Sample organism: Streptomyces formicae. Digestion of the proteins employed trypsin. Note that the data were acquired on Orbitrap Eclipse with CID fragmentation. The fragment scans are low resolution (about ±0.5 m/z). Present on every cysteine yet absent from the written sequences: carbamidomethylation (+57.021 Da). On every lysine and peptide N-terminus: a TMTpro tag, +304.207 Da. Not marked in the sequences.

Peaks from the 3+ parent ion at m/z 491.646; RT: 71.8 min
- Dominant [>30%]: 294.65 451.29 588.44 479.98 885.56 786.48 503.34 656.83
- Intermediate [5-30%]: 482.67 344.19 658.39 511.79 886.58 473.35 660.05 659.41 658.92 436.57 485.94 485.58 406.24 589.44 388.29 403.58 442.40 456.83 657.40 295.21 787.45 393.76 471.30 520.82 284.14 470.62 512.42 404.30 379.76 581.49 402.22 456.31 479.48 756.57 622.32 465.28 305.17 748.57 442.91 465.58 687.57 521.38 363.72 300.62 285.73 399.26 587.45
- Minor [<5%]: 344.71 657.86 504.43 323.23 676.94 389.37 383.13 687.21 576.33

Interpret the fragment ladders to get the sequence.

The precursor at m/z 491.646, charge 3+, has a neutral mass of 1471.916 Da.

In the y series, reading runs from the C-terminus and begins at water plus a proton (19.018):
y1 451.29: +432.27 = K(+304.21)
y2 588.44: +137.15 = H
y3 687.57: +99.13 = V
What remains between the final y ion and the whole peptide (MH+)? 785.35 = an unread stretch

b series | from N-terminus | start H+ (1.007):
b1 404.30: +403.29 = V with the terminal +304.21
b2 503.34: +99.04 = V
b4 786.48: +283.14 = a gap that fits P + W (order open)
b5 885.56: +99.08 = V
From the last b ion to the whole peptide (MH+, less water): 569.35 = a gap that fits H + K(+304.21) (order open)

That gives VV[gap 283.14]VHK; these steps do not settle the rest.

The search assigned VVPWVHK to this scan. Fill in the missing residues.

PW accounts for the 283.14 gap (calc. 283.132).
Whole peptide: calculated 1471.916 Da, measured 1471.916.

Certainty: near certain
Annotated peaks: 294.65 -> y2(2+), 344.19 -> y3(2+), 393.76 -> b4(2+), 404.30 -> b1, 451.29 -> y1, 503.34 -> b2, 504.43 -> b2 13C, 511.79 -> b6(2+), 588.44 -> y2, 589.44 -> y2 13C, 687.57 -> y3, 786.48 -> b4, 787.45 -> b4 13C, 885.56 -> b5, 886.58 -> b5 13C